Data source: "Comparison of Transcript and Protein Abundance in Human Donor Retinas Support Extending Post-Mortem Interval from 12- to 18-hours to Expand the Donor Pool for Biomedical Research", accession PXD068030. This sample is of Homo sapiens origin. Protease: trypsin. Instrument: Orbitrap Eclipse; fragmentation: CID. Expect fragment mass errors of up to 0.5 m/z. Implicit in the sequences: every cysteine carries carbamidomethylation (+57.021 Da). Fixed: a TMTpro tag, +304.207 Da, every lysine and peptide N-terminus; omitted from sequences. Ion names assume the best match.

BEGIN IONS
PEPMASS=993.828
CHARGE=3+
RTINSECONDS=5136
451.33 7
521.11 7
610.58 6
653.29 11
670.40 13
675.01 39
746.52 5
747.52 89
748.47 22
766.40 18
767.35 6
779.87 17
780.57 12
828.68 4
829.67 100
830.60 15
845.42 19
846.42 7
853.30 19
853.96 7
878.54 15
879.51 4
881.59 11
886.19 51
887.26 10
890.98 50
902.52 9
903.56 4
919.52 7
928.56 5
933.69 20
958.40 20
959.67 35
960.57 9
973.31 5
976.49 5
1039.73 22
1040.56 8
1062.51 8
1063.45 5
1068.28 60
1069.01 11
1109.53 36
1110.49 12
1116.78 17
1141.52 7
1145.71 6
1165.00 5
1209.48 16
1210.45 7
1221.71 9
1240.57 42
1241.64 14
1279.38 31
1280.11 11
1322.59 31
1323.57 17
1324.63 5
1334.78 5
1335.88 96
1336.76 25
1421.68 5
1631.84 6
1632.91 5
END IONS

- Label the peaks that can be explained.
  845.42 y7; 902.52 y8 +G; 1062.51 y9 +C; 1209.48 y10 +M[+15.9949]; 1322.59 y11 +L; 1421.68 y12 +V; 1631.84 y14 +PL; 670.40 b3 +DHL; 610.58 b8++; 675.01 b9++ +E; 779.87 b11++ +PL; 829.67 b12++ +V; 886.19 b13++ +L; 959.67 b14++ +M[+15.9949]; 1039.73 b15++ +C; 1068.28 b16++ +G; 1116.78 b17++ +P; 1165.00 b18++ +P; 1279.38 b20++ +PM; 1335.88 b21++ +I; 903.56 y8 M+1; 1063.45 y9 M+1; 1210.45 y10 M+1; 1323.57 y11 M+1; 1632.91 y14 M+1

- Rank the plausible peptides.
  1. DHLPPPEEEPLVLM[+15.9949]CGPPPMIQY (99%)

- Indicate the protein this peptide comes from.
  NADH-cytochrome b5 reductase 3 (CYB5R3, P00387), residues 260 to 282.